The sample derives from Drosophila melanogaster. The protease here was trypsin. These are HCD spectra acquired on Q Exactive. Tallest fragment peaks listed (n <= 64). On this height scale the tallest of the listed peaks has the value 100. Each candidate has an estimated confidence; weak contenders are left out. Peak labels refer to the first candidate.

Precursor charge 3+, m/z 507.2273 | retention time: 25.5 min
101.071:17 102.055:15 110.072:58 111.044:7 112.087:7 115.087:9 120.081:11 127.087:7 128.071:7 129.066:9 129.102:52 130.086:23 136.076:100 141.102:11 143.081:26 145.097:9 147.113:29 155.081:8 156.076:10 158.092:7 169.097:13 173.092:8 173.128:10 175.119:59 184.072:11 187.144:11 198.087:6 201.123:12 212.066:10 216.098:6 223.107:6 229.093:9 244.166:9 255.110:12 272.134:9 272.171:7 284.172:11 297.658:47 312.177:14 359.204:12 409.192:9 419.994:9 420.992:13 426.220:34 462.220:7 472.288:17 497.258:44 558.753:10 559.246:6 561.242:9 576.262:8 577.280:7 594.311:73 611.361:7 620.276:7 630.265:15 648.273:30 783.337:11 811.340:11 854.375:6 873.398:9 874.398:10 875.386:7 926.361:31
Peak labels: y1 (175.119), y2 (312.177), y3 (426.220), y4 (497.258), y5 (594.311), y5++ (297.658), b2 (272.134), b4 (561.242), b5 (648.273), b6 (811.340), b7 (926.361), y1-NH3 (158.092), y3-NH3 (409.192), y5-NH3 (577.280), b2-NH3 (255.110), b3-NH3++ (229.093), b5-H2O (630.265), a5 (620.276), a6 (783.337), int PA-CO (141.102), int PA (169.097), imm. H (110.072), imm. R-NH3 (112.087), imm. Y (136.076)
Matches:
- DRW(+15.99)SSYDPANHR: 0.75
- something unlisted: 0.25
Precursor neutral mass: 1518.660 Da